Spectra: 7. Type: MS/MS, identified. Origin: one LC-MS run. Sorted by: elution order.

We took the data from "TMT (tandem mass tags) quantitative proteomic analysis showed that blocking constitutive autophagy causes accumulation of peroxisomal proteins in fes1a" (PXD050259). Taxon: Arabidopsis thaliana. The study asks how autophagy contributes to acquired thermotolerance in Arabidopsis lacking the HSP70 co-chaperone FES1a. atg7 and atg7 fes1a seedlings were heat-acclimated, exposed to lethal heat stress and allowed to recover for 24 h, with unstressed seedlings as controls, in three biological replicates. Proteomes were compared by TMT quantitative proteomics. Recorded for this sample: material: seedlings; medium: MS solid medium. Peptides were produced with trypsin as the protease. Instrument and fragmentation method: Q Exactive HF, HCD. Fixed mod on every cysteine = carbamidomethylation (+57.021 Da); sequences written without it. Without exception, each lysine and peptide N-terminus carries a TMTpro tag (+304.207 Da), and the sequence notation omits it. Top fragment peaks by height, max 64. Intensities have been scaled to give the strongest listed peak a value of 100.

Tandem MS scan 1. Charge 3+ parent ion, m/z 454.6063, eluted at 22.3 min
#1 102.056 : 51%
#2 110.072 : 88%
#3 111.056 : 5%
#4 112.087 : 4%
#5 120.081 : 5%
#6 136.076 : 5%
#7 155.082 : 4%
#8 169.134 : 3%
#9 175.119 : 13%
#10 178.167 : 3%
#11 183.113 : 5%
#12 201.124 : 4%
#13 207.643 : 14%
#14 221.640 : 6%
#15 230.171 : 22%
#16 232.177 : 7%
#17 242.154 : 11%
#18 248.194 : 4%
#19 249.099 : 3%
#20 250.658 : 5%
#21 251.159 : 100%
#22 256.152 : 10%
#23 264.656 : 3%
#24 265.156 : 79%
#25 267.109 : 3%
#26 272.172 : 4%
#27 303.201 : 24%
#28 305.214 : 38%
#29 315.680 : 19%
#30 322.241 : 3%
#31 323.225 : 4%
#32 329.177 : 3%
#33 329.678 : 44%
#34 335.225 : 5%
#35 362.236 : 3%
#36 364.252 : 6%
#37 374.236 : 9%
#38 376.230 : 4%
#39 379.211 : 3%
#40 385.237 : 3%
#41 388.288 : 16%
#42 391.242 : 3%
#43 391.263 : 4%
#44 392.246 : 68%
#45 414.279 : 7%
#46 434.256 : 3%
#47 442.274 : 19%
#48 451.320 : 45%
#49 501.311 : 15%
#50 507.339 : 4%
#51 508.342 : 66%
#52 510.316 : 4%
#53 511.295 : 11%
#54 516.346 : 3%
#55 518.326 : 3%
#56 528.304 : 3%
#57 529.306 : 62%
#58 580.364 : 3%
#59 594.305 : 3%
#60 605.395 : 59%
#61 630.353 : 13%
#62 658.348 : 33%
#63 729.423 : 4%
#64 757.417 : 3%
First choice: SHEVPGK
Conf.: 99%
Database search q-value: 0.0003 | Order taken from the database: none
Peaks accounted for: 110.072 = imm H, 265.156 = b2++, 392.246 = b1+, 508.342 = y2+, 529.306 = b2+, 605.395 = y3+, 102.056 = imm E, 451.320 = y1+, 329.678 = b3++, 305.214 = cleaved tag, 658.348 = b3+, 303.201 = y3++, 501.311 = a2+, 630.353 = a3+, 511.295 = b2-H2O+, 256.152 = b2-H2O++, 364.252 = a1+, 155.082 = int(PG), 729.423 = a4+, 379.211 = b4++, 249.099 = int(HE-H2O), 267.109 = int(HE), 757.417 = b4+

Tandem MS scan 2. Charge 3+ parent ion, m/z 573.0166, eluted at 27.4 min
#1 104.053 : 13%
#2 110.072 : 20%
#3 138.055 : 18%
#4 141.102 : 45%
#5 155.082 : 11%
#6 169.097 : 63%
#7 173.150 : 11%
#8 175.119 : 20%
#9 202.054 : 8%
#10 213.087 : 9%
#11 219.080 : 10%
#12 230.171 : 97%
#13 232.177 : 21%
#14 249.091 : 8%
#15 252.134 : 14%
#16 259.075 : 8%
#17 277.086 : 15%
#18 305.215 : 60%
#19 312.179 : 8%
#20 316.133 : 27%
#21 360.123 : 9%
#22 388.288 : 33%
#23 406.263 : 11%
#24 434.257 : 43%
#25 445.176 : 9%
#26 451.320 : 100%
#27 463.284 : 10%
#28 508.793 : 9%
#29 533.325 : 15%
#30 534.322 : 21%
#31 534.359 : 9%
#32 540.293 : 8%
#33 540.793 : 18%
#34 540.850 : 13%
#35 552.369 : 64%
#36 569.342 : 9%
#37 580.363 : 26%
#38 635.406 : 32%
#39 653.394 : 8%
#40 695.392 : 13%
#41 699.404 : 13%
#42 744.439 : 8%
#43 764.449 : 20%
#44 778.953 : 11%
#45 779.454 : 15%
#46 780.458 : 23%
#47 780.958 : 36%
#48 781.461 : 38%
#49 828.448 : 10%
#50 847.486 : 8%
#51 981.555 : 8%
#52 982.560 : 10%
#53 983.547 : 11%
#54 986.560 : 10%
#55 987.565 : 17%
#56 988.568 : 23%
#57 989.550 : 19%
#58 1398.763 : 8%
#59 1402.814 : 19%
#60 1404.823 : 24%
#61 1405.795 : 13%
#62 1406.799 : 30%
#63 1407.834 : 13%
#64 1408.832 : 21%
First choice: EVGKDEK
Conf.: 99%
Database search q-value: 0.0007 | Order taken from the database: G3-K4
Peaks accounted for: 451.320 = y1+, 305.215 = cleaved tag, 434.257 = b1+, 580.363 = y2+, 533.325 = b2+, 695.392 = y3+, 406.263 = a1+, 569.342 = b5++

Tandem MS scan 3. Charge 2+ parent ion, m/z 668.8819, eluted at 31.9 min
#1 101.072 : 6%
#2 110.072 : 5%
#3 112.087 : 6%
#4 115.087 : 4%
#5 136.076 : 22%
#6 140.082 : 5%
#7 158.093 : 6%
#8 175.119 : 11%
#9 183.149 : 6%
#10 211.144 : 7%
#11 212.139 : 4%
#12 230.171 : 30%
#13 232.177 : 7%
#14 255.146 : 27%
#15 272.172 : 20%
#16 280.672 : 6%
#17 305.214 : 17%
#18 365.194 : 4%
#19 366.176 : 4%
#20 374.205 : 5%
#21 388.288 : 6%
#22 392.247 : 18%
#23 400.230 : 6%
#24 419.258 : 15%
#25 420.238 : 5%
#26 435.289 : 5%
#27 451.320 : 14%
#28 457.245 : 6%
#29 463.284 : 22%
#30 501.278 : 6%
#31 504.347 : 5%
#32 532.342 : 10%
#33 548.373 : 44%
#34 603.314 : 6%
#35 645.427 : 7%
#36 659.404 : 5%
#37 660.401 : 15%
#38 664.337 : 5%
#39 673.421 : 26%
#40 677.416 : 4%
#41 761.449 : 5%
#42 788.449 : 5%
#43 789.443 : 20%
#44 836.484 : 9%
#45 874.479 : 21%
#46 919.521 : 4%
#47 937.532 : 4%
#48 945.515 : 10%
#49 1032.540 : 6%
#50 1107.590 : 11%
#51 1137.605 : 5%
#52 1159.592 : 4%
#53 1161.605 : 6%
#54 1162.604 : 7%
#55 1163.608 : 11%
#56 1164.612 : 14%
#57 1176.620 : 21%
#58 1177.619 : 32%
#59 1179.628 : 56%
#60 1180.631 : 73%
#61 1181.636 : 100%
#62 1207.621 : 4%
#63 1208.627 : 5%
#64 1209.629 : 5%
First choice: SAPIYTQPR
Conf.: 99%
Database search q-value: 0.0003 | Order taken from the database: P3-I4
Peaks accounted for: 255.146 = y2-NH3+, 673.421 = b4+, 136.076 = imm Y, 463.284 = b2+, 874.479 = y7+, 272.172 = y2+, 392.247 = b1+, 305.214 = cleaved tag, 175.119 = y1+, 532.342 = a3+, 945.515 = y8+, 836.484 = b5+, 645.427 = a4+, 603.314 = int(PIYTQ), 101.072 = imm Q, 158.093 = y1-NH3+, 400.230 = y3+, 112.087 = imm R-NH3, 501.278 = y4+, 435.289 = a2+, 664.337 = y5+, 374.205 = int(PIY), 937.532 = b6+, 919.521 = b6-H2O+

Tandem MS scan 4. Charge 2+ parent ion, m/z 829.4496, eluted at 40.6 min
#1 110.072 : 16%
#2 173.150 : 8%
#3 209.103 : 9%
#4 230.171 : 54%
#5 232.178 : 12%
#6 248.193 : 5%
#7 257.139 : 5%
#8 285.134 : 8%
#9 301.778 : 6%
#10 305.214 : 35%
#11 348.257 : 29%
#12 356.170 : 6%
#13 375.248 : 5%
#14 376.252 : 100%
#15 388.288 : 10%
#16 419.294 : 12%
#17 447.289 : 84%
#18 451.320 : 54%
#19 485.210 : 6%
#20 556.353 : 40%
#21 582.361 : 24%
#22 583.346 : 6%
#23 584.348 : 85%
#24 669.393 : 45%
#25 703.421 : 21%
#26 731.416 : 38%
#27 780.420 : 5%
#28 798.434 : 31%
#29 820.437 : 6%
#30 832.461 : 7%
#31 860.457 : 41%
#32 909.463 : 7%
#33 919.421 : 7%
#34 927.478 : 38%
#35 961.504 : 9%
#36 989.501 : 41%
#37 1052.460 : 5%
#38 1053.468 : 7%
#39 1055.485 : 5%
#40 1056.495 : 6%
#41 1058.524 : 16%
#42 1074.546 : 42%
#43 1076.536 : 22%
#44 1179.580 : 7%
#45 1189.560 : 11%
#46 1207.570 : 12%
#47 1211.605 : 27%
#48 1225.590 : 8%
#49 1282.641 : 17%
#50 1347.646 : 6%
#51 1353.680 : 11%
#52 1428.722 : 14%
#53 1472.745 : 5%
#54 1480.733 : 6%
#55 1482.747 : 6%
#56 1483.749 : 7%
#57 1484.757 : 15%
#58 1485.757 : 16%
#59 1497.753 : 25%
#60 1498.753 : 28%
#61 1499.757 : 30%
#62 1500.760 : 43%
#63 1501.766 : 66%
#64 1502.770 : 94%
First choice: AAHFEESMK
Conf.: 99%
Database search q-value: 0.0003 | Order taken from the database: none
Peaks accounted for: 376.252 = b1+, 584.348 = b3+, 447.289 = b2+, 451.320 = y1+, 669.393 = y3+, 1074.546 = y6+, 860.457 = b5+, 989.501 = b6+, 556.353 = a3+, 731.416 = b4+, 927.478 = y5+, 305.214 = cleaved tag, 798.434 = y4+, 348.257 = a1+, 1211.605 = y7+, 582.361 = y2+, 1076.536 = b7+, 703.421 = a4+, 1282.641 = y8+, 110.072 = imm H, 1058.524 = b7-H2O+, 1207.570 = b8+, 419.294 = a2+, 1189.560 = b8-H2O+, 209.103 = int(AH), 961.504 = a6+, 285.134 = int(HF), 832.461 = a5+, 909.463 = y5-H2O+, 1179.580 = a8+, 820.437 = parent-H2O++, 356.170 = int(AHF), 257.139 = int(HF-CO), 780.420 = y4-H2O+

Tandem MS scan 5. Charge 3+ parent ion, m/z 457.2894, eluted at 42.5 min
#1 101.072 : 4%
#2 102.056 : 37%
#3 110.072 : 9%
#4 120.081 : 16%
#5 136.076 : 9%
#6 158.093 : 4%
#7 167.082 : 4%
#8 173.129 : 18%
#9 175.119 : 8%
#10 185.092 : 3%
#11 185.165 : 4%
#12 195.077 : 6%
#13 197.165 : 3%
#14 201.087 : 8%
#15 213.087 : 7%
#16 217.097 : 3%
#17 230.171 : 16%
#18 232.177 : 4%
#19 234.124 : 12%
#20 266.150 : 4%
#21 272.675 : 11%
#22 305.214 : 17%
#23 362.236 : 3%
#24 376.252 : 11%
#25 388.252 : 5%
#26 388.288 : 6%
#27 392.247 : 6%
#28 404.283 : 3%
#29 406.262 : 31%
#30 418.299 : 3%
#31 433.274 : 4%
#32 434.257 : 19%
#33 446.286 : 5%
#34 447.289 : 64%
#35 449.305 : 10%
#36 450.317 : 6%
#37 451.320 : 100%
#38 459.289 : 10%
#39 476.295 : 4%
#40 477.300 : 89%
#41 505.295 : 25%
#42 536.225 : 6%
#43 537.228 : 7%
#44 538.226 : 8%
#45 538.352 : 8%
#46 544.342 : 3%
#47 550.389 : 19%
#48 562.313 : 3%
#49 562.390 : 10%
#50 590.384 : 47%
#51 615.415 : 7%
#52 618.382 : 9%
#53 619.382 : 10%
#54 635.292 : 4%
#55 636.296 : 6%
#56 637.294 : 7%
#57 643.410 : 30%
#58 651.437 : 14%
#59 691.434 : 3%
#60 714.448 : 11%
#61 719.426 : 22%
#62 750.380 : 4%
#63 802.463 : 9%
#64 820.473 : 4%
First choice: TAIETVK
Conf.: 99%
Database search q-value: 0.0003 | Order taken from the database: none
Peaks accounted for: 451.320 = y1+, 477.300 = b2+, 447.289 = y5++, 590.384 = b3+, 102.056 = imm E, 406.262 = b1+, 719.426 = b4+, 550.389 = y2+, 305.214 = cleaved tag, 651.437 = y3+, 459.289 = b2-H2O+, 449.305 = a2+, 562.390 = a3+, 802.463 = b5-H2O+, 820.473 = b5+, 691.434 = a4+

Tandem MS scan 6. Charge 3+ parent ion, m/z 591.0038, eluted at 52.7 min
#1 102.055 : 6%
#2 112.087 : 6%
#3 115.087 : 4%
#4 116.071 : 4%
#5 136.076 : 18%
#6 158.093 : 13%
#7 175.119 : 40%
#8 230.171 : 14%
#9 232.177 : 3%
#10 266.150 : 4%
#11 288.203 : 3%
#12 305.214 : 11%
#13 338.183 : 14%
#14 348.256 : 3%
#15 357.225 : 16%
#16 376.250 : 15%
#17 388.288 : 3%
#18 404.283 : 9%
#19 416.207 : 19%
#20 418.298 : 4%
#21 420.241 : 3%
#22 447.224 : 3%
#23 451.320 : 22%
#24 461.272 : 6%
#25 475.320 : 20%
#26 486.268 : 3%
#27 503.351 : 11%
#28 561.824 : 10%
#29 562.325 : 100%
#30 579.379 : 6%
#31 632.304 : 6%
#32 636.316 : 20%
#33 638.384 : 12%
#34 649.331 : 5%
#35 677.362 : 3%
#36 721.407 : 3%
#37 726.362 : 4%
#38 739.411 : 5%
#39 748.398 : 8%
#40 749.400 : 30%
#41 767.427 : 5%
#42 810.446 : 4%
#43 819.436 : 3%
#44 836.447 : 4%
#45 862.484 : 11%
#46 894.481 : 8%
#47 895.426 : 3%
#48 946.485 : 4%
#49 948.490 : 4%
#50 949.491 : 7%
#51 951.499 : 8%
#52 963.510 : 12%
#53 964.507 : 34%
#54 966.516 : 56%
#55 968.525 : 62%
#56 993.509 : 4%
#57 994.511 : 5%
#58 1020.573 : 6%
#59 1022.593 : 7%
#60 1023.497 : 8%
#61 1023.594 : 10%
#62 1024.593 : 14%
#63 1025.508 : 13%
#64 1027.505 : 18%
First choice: DSELIVACQK
Conf.: 90%
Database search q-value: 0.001 | Order taken from the database: S2-E3
Peaks accounted for: 749.400 = b4+, 451.320 = y1+, 636.316 = b3+, 305.214 = cleaved tag, 862.484 = b5+, 1022.593 = y6+, 102.055 = imm E, 579.379 = y2+, 739.411 = y3+, 810.446 = y4+, 721.407 = a4+, 420.241 = b1+

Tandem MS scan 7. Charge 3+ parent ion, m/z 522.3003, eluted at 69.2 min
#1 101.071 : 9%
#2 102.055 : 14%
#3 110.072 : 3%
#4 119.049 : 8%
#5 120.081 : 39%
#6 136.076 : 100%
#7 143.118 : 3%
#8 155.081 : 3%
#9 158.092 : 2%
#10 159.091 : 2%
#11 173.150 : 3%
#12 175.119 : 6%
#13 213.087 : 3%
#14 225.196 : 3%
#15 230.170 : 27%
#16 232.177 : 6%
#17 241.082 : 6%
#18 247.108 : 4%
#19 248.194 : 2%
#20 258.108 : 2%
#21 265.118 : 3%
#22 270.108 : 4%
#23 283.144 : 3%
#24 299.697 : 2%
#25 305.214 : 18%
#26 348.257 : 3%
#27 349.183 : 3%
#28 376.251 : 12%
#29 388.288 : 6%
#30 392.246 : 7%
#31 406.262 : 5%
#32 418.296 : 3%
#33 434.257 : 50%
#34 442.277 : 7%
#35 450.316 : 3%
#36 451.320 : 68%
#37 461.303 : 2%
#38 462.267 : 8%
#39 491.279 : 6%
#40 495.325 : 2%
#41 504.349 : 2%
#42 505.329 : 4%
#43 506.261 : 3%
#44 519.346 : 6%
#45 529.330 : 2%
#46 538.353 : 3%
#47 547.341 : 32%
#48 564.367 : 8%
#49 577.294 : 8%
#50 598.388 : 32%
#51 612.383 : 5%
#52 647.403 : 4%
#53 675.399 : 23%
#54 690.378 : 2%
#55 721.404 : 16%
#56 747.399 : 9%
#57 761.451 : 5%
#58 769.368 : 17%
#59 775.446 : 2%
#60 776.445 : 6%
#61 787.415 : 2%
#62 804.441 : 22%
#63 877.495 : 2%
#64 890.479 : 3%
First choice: ELQEYFK
Conf.: 99%
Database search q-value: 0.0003 | Taxon: Arabidopsis thaliana | Order taken from the database: none
Peaks accounted for: 136.076 = imm Y, 451.320 = y1+, 434.257 = b1+, 120.081 = imm F, 547.341 = b2+, 598.388 = y2+, 675.399 = b3+, 804.441 = b4+, 305.214 = cleaved tag, 102.055 = imm E, 101.071 = imm Q, 776.445 = a4+, 519.346 = a2+, 761.451 = y3+, 406.262 = a1+, 647.403 = a3+, 529.330 = b2-H2O+, 258.108 = int(QE), 299.697 = y2++, 787.415 = b4-NH3+
Probable co-eluting peptide: SLTDVGLDLSSR (3+), giving 175.119 = y1+, 349.183 = y3+, 462.267 = y4+, 505.329 = b2+, 577.294 = y5+, 690.378 = y6+, 721.404 = b4+, 747.399 = y7+, 877.495 = b6+